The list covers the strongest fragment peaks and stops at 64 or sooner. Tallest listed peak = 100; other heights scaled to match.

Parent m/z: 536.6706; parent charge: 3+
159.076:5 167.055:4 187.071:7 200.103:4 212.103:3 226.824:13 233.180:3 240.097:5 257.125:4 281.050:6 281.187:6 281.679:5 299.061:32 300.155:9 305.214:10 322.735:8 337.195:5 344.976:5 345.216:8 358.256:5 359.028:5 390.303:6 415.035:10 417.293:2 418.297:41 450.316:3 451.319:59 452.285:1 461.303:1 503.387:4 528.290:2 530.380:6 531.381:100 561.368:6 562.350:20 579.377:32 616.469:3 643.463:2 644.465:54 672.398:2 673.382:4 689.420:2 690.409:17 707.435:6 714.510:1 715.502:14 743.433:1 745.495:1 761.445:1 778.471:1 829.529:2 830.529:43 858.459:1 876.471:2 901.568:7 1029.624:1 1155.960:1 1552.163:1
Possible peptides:
* [TMTpro]-LIIADAQQK[TMTpro]	0.99
Mods: a TMTpro tag on the N-terminus and a TMTpro tag on K9; Calculated mass: 1606.9903 Da; Error: -0.2 ppm; Matched intensity: 76%; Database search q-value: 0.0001; Species: Bdellovibrio bacteriovorus; Observed mass: 1606.990 Da; Residues the ladder does not order: none
Annotated peaks:
- y1, 451.32
- y2, 579.38
- y3, 707.44
- y4, 778.47
- b1, 418.30
- b2, 531.38
- b3, 644.47
- b4, 715.50
- b5, 830.53
- b6, 901.57
- b7, 1029.62
- y2-H2O, 561.37
- y2-NH3, 562.35
- y2-NH3^2+, 281.68
- y3-H2O, 689.42
- y3-NH3, 690.41
- y4-NH3, 761.45
- y5-NH3, 876.47
- a1, 390.30
- a2, 503.39
- a3, 616.47
- internal AD-CO, 159.08
- internal AD, 187.07
- internal AQ, 200.10
- internal QQ, 257.13
- internal IAD, 300.16
- intact tag, 305.21

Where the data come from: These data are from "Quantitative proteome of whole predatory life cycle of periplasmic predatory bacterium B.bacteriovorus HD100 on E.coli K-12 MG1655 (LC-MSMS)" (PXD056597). Sample source (organism): Bdellovibrio bacteriovorus HD100. Experimental condition: strain: HD100 and K-12 MG1655; material: cell pellet; genotype: wild type; medium: Ca/HEPES buffer. Digested with trypsin. MS instrument: Orbitrap Fusion Lumos.